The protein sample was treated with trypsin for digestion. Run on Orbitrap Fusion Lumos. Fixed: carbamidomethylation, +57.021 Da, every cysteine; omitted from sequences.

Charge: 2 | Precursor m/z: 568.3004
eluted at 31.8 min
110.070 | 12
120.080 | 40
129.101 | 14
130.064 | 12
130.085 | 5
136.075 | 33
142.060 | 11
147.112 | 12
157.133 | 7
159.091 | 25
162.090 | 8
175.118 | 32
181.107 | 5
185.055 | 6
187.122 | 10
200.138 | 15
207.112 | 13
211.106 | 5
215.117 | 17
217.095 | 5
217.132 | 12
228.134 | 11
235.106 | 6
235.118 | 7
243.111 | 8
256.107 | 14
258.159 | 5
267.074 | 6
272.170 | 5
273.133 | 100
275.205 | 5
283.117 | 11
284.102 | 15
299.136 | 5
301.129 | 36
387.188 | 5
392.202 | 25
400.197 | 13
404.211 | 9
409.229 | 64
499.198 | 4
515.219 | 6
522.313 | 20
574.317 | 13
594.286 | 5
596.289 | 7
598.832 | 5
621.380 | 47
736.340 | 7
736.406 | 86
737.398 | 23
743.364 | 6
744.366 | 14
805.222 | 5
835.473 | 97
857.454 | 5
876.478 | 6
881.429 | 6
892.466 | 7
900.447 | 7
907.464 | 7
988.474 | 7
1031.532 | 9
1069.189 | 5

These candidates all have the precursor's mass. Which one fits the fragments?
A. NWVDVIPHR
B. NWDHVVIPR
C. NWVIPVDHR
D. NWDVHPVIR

A; NWVDVIPHR. How many b and y ions match? 9 for A, 4 for B, 5 for C and 5 for D.

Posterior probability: 99%
Labelled peaks: 110.070 (immonium H), 159.091 (immonium W), 175.118 (y1), 235.118 (PH internal), 273.133 (a2), 283.117 (b2-18), 284.102 (b2-17), 301.129 (b2), 392.202 (y3-17), 400.197 (b3), 409.229 (y3), 515.219 (b4), 522.313 (y4), 621.380 (y5), 736.406 (y6), 835.473 (y7)